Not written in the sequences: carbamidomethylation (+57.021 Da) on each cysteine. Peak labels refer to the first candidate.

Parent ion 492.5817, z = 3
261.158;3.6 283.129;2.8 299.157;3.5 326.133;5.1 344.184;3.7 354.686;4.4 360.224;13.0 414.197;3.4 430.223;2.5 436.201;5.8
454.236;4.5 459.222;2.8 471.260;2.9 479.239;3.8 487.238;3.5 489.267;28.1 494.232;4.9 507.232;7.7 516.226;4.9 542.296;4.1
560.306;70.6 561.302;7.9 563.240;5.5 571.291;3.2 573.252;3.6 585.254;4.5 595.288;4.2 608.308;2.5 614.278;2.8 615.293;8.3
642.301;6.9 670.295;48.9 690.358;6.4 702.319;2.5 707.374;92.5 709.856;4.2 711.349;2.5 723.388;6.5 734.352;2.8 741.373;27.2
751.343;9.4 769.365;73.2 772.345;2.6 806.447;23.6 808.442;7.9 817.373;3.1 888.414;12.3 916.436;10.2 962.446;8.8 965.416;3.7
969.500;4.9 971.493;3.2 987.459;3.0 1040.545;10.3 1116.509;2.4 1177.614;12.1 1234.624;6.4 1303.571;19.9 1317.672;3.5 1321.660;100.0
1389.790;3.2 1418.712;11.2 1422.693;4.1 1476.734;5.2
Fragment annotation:
* 1321.660 = y12
* 707.374 = y6
* 769.365 = b8
* 560.306 = y5
* 670.295 = b7
* 489.267 = y4
* 741.373 = a8
* 806.447 = y7
* 360.224 = y3
* 1177.614 = y10
* 1418.712 = y13
* 1040.545 = y9
* 916.436 = b9
* 751.343 = b8-H2O
* 507.232 = b6
* 642.301 = a7
* 690.358 = y6-NH3
* 1234.624 = y11
* 436.201 = b5
* 494.232 = b10++
* 969.500 = y8
* 709.856 = y13++
* 542.296 = y5-H2O
* 479.239 = a6
* 261.158 = y2
* 414.197 = int. AEVN
* 987.459 = b10
* 471.260 = y4-H2O
* 1116.509 = b11
Match: GPSGHAYVFAEVNK
Confidence in the match: 99%
PTMs: none
Formula: C67H98N18O20
Share of listed intensity explained: 78%
Cleavages seen: 12 of 13
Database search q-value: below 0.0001
Residues the ladder does not order: N13-K14

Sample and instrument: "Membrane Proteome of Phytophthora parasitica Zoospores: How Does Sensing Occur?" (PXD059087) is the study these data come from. Species sampled: Phytophthora nicotianae. Proteolytic enzyme: trypsin. The instrument was timsTOF Pro.